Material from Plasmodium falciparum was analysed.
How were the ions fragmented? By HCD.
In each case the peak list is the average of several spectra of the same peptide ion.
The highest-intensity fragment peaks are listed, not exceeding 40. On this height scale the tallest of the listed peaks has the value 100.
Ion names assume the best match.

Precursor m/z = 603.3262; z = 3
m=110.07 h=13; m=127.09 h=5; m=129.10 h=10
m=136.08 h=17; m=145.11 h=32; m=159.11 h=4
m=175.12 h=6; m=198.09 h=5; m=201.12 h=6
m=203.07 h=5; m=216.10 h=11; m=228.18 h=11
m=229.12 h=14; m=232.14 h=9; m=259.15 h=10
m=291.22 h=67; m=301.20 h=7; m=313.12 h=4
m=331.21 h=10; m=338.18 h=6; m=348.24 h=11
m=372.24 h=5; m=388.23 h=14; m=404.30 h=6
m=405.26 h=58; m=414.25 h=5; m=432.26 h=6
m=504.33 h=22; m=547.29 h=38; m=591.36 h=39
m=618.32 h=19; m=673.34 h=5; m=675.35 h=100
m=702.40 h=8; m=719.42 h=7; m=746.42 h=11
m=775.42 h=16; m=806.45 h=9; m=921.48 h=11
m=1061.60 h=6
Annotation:
- intact tag, 145.11
- internal SQ-H2O, 198.09
- internal VT, 201.12
- internal DS, 203.07
- internal SQ, 216.10
- internal ID, 229.12
- b1, 232.14
- y1, 291.22
- b2, 331.21
- y2-NH3, 388.23
- y2, 405.26
- b3-H2O, 414.25
- b3, 432.26
- y3, 504.33
- b4, 547.29
- y4, 591.36
- b5, 618.32
- b6, 675.35
- y5-NH3, 702.40
- y5, 719.42
- y6, 806.45
- y7, 921.48
Possible sequences:
  (+144.10)-SVTDAGVIDSQSVNK(+144.10) (secure)
Chemical formula: C70[13C]6H130N20[15N]2O28; Monoisotopic mass: 1806.9567 Da; Explained intensity: 76%; Bonds covered: 13 of 14; Residues whose order the peaks leave open: V7-I8